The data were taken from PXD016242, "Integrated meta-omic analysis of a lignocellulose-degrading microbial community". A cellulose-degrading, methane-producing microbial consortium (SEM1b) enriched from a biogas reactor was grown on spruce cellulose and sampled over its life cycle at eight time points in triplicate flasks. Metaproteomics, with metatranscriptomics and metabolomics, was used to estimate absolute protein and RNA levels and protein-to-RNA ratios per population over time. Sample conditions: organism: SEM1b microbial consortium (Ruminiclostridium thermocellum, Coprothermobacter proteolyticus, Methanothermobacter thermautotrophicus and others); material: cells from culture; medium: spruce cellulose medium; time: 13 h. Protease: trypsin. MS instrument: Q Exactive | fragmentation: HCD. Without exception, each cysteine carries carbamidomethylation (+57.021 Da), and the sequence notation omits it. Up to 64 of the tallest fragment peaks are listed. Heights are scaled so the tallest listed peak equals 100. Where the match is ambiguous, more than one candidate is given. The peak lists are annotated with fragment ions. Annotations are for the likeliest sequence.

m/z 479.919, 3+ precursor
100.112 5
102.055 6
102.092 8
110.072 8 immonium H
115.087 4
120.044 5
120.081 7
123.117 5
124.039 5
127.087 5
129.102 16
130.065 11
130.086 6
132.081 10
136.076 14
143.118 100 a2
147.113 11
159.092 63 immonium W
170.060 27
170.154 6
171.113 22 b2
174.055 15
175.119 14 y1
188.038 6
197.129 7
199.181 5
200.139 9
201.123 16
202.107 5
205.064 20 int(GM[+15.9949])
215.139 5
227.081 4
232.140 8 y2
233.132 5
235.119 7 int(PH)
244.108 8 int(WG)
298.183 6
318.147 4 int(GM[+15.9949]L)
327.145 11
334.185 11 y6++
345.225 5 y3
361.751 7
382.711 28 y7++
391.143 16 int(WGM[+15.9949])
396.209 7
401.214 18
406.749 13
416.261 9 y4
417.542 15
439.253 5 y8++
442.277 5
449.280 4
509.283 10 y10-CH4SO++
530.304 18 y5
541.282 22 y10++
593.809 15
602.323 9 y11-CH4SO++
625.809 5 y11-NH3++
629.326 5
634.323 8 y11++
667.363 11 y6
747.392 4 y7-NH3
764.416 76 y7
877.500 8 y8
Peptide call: AVWGM[+15.9949]LPHNALGR (secure)
Modified residues: oxidation on M5
Molecular formula: C64H100N20O16S
Intensity explained: 60%
Cleavages seen: 10 of 12
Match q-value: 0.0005
Source protein: Large ribosomal subunit protein uL13 (rplM, F4LSW9)
Observed mass: 1436.735 Da
Residues the ladder does not order: A1-V2, G4-M5